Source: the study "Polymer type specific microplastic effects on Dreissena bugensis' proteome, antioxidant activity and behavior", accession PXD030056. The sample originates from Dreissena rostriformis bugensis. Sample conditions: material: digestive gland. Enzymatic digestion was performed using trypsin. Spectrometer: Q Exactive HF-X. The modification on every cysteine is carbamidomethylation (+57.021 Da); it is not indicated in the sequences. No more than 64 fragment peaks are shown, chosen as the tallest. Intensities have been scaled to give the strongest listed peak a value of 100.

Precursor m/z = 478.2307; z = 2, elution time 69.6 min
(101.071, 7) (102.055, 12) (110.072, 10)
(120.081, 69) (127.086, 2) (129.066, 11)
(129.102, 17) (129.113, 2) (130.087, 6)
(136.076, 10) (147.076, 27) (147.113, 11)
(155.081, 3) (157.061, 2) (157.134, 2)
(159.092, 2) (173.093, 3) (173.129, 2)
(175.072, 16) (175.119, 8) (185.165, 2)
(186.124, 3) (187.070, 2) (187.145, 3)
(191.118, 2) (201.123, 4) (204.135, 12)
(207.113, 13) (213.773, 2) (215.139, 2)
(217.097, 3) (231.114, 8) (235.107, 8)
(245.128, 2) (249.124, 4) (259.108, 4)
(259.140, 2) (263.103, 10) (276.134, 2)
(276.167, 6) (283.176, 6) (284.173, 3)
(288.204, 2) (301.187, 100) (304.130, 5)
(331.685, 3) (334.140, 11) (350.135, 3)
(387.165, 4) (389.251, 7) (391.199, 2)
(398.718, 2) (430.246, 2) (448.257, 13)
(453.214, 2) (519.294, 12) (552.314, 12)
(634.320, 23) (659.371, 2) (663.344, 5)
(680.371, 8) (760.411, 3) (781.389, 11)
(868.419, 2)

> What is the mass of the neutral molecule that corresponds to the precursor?
954.447 Da = 2 × (m/z − 1.00728).

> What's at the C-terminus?
It is lysine (K).

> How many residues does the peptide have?
A total of 9 residues.

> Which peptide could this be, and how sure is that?
SSFDAFPGK, near certain

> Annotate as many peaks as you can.
147.113 y1; 204.135 y2; 301.187 y3; 448.257 y4; 519.294 y5; 634.320 y6; 781.389 y7; 391.199 y7^2; 868.419 y8; 175.072 b2; 129.102 y1-H2O; 130.087 y1-NH3; 186.124 y2-H2O; 283.176 y3-H2O; 430.246 y4-H2O; 157.061 b2-H2O; 304.130 b3-H2O; 147.076 a2; 127.086 internal PG-CO; 155.081 internal PG; 187.070 internal DA; 207.113 internal SF-CO; 217.097 internal SF-H2O; 235.107 internal SF; 245.128 internal FP; 263.103 internal FD; 334.140 internal FDA; 350.135 internal SFD; 120.081 immonium F